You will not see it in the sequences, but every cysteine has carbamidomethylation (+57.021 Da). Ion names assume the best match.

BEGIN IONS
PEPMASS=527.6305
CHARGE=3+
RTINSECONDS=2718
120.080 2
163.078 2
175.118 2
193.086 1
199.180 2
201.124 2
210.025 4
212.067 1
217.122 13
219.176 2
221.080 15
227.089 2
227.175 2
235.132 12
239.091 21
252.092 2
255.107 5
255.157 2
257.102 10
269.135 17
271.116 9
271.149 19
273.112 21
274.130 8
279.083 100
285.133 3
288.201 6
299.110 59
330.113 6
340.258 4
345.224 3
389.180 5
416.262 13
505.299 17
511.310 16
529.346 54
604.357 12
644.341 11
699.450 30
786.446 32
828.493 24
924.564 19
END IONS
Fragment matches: y1 +R at 175.118, y3 +LG at 345.224, y4 +A at 416.262, y5 +L at 529.346, y7 +GL at 699.450, y9 +PQ at 924.564, y10++ +P at 511.310, b2 +IS at 201.124
Possible peptides:
* ISGSNTPPQGLLALGR [very high, 99%]
PTMs: none | Explained intensity: 24% | Bond coverage: 8 of 15 | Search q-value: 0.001 | Precursor neutral mass: 1579.870 Da

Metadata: Proteins were digested with trypsin. MS instrument: Q Exactive.